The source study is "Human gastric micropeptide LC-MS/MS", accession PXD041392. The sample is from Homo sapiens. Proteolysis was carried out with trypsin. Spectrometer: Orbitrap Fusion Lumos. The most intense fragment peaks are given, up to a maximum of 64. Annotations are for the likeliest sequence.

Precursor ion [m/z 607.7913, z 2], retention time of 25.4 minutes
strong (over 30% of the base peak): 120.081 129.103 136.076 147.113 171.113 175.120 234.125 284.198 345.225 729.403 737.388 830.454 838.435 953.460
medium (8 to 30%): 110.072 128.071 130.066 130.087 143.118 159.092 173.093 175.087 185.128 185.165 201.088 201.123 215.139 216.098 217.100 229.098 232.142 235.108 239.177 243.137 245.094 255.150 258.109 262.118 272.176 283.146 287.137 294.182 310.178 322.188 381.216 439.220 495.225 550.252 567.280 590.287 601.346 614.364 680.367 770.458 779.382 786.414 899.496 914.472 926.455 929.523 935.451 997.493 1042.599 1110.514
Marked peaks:
F immonium: 120.08
y1-H2O: 129.10
y1-NH3: 130.09
Y immonium: 136.08
y1: 147.11
a2: 234.13
b2-NH3: 245.09
b2: 262.12
y2: 310.18
y3: 439.22
y4-NH3: 550.25
y4: 567.28
y5: 680.37
y6: 737.39
y7: 838.44
y8-H2O: 935.45
y8: 953.46
Best match: NFDTGLQEYK
Match confidence: very high, 99%
Theoretical neutral mass: 1213.5615 Da
Precursor mass error: +5.4 ppm
Matched intensity: 39%
Backbone bonds with an ion: 8 of 9
Source protein: Occludin (OCLN, Q16625)
Position in protein: 435-444
Taxon: Homo sapiens
Precursor neutral mass: 1213.568 Da